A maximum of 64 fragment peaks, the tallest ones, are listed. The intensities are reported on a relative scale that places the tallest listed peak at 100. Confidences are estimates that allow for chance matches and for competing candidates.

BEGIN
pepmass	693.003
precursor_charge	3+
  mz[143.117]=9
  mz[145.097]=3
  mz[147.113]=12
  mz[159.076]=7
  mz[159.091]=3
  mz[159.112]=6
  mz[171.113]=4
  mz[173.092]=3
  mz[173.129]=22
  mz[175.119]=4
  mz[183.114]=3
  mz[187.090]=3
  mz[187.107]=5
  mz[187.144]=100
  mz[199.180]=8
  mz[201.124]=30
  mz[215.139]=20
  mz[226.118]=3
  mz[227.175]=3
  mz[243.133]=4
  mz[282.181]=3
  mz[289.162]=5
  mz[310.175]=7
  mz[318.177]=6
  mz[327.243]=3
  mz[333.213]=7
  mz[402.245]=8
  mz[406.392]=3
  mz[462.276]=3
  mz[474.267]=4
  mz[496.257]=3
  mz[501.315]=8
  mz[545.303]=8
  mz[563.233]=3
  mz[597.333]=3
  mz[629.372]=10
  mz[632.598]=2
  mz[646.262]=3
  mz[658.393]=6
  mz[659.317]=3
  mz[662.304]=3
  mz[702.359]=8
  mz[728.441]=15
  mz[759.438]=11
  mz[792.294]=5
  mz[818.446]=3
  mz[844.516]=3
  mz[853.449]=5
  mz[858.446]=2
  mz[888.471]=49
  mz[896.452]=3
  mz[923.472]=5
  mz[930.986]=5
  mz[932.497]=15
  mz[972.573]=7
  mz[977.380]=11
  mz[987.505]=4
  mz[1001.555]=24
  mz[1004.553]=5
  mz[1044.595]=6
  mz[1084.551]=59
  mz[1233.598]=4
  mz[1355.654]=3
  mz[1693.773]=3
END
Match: M[+15.9949]QWTNDANVLC[+57.0215]VQVLNR - very likely
Modified residues: oxidation on M1 and carbamidomethylation on C11; Formula: C87H141N27O28S2; Monoisotopic mass: 2075.9881 Da; Matched intensity: 24%; Bond coverage: 11 of 16; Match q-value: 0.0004; Precursor neutral mass: 2075.987 Da
Peak annotations: 175.119 [y1], 289.162 [y2], 402.245 [y3], 501.315 [y4], 629.372 [y5], 728.441 [y6], 888.471 [y7], 1001.555 [y8], 563.233 [b4], 792.294 [b6], 977.380 [b8], 159.091 [imm W]

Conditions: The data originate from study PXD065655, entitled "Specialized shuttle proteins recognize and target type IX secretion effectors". Taxon: Flavobacterium johnsoniae. Sample details: strain: CJ1827 (streptomycin-resistant derivative of ATCC 17061); material: cell lysate; medium: Casitone Yeast Extract (CYE); extract: anti-GFP co-immunoprecipitation after DSSO cross-linking. Proteins were cut into peptides with trypsin. The instrument in this experiment was Q Exactive Plus. Charge deconvolution was applied to those fragments whose charge was readable.